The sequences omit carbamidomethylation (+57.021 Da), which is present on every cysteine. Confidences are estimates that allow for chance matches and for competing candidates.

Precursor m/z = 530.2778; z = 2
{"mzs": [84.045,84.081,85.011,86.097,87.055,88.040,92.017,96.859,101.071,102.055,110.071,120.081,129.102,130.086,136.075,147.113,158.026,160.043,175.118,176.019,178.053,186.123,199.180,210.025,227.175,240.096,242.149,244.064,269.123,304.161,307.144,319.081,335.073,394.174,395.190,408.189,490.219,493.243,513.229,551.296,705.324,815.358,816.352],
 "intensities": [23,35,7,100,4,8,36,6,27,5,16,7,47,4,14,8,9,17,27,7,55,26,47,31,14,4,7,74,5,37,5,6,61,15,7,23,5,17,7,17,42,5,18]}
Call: LIQPDVSCK - very strong
Mods: only the fixed ones
Precursor error: -1.9 ppm
Share of listed intensity explained: 46%
Observed mass: 1058.541 Da
Residues the ladder does not order: P4-D5
Peak labels:
| m/z | ion |
|---|---|
| 86.097 | immonium L/I |
| 129.102 | y1-H2O |
| 199.180 | a2 |
| 705.324 | y6 |
| 84.081 | immonium K-NH3 |
| 101.071 | immonium Q |
| 84.045 | immonium Q-NH3 |
| 408.189 | y7-H2O++ |
| 816.352 | y7-NH3 |
| 493.243 | y4 |
| 394.174 | y3 |
| 227.175 | b2 |
| 88.040 | immonium D |
| 147.113 | y1 |
| 307.144 | y2 |
| 130.086 | y1-NH3 |

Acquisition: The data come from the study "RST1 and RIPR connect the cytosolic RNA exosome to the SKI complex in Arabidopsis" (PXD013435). The sample was prepared from Arabidopsis thaliana. Sample details: strain: Col-0; material: flower buds. Peptides were produced with trypsin as the protease. Measured on Q Exactive.